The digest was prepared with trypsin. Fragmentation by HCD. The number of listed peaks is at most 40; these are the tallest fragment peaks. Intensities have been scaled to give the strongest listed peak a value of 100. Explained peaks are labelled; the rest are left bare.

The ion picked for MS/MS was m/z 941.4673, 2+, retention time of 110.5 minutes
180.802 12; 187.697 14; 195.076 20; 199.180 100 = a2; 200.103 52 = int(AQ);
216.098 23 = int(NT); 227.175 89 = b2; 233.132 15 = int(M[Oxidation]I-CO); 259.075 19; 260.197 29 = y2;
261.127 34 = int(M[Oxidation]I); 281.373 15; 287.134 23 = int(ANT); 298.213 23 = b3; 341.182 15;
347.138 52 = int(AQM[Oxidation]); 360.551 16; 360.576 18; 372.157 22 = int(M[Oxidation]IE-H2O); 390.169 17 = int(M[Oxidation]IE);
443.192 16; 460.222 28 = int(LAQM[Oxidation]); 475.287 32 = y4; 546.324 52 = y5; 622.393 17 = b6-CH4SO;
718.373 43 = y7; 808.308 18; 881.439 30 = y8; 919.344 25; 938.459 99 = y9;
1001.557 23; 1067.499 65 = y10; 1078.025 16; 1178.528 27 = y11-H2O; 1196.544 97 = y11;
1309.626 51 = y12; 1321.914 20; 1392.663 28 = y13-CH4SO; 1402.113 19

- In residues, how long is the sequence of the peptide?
  Residues: 17.

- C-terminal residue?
  Lysine, i.e. K.

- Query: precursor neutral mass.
  1880.920 Da, where the mass equals 2 times (m/z − 1.00728).

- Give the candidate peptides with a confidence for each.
  LLAQM[Oxidation]IEEGYGDANTIK
Est. probability: 99%